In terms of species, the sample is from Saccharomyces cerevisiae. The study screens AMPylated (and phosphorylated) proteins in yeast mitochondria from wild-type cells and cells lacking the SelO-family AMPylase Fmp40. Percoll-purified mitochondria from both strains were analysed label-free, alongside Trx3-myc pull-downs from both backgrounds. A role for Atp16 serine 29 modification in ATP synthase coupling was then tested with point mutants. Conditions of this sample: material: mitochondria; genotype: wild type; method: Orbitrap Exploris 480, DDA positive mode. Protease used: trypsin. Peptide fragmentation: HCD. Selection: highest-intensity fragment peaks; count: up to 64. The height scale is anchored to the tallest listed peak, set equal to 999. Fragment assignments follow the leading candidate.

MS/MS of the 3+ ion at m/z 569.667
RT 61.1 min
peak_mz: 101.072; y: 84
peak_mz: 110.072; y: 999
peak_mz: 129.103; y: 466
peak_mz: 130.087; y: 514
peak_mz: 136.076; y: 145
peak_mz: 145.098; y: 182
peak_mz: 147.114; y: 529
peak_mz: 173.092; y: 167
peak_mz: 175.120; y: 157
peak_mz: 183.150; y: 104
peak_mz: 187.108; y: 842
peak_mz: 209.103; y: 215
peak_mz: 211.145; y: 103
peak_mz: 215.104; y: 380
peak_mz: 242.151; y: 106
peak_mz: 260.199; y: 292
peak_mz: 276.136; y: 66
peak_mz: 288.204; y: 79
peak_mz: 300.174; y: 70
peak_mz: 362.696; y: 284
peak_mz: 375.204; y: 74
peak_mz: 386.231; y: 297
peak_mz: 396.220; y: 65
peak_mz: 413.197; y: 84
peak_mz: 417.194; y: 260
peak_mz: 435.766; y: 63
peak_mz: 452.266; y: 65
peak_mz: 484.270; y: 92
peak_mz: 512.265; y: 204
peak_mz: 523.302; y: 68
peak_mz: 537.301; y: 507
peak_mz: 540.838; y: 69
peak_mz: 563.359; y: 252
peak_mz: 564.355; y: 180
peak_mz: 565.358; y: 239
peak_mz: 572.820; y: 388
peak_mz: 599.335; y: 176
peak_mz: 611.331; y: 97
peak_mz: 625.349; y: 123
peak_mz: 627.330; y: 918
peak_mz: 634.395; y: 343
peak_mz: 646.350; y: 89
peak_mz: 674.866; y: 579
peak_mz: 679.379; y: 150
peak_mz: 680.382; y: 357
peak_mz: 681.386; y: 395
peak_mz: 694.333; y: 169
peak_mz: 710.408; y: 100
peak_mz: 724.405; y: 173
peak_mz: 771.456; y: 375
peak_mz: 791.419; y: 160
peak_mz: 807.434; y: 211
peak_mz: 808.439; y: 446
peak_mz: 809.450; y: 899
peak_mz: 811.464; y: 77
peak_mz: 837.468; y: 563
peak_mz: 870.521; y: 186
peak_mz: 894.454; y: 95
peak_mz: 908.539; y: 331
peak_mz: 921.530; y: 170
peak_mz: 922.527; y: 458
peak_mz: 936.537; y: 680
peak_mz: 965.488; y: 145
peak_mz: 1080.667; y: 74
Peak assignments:
147.114: y1 +K
260.199: y2 +L
563.359: y5 +FGV
634.395: y6 +A
771.456: y7 +H
386.231: y7++
870.521: y8 +V
435.766: y8++
1080.667: y10 +PL
540.838: y10++
417.194: b3 +ERM
209.103: b3++
627.330: b5 +PL
362.696: b6++ +P
837.468: b7 +L
936.537: b8 +V
537.301: b9++ +H
572.820: b10++ +A
646.350: b11++ +F
674.866: b12++ +G
724.405: b13++ +V
129.103: y1-H2O
130.087: y1-NH3
599.335: a5
908.539: a8
183.150: int(PL-CO)
211.145: int(PL)
276.136: int(AFG)
375.204: int(AFGV)
413.197: int(HAFG)
110.072: H immonium
Best hit: ERMPLPLVHAFGVLK (0.99)
Molecular formula: C80H131N21O18S
Protein match: Fumarate hydratase, mitochondrial (FUM1, P08417)
Neutral mass: 1705.979 Da